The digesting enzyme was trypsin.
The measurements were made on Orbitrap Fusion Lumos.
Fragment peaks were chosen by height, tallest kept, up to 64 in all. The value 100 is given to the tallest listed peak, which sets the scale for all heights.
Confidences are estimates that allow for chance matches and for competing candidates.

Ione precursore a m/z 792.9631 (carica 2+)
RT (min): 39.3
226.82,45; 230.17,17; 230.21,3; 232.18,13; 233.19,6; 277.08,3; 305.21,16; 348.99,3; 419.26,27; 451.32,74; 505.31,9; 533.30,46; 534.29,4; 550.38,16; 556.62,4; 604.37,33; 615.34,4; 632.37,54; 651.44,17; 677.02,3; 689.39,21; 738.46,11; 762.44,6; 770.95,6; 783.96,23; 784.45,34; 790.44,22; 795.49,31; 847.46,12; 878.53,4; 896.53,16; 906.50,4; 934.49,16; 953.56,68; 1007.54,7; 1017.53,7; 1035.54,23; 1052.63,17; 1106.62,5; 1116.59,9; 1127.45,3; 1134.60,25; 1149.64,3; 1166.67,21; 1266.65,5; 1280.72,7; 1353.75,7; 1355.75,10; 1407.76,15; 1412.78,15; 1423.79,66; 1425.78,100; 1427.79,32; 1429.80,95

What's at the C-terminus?
The residue is lysine (K).

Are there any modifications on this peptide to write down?
Yep: a TMTpro tag on the N-terminus and a TMTpro tag on K10.

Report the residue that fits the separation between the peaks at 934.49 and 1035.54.
The gap equals 101.05 and corresponds to threonine (T), which has a residue mass of 101.05.

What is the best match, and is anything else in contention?
(+304.21)-NNVGTGSTVK(+304.21) [0.99]

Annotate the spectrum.
451.32 [y1], 953.56 [y7], 632.37 [b3], 533.30 [b2], 784.45 [p-NH3^2], 604.37 [a3], 795.49 [y5], 419.26 [b1], 1134.60 [b9], 1035.54 [b8], 783.96 [p-H2O^2], 790.44 [b5], 689.39 [b4], 1166.67 [y9], 651.44 [y3], 1052.63 [y8], 305.21 [whole tag], 934.49 [b7], 896.53 [y6], 550.38 [y2], 847.46 [b6], 738.46 [y4], 505.31 [a2], 1116.59 [b9-H2O], 1017.53 [b8-H2O], 1007.54 [a8], 762.44 [a5], 1106.62 [a9], 906.50 [a7], 878.53 [y6-H2O], 615.34 [b3-NH3], 1149.64 [y9-NH3]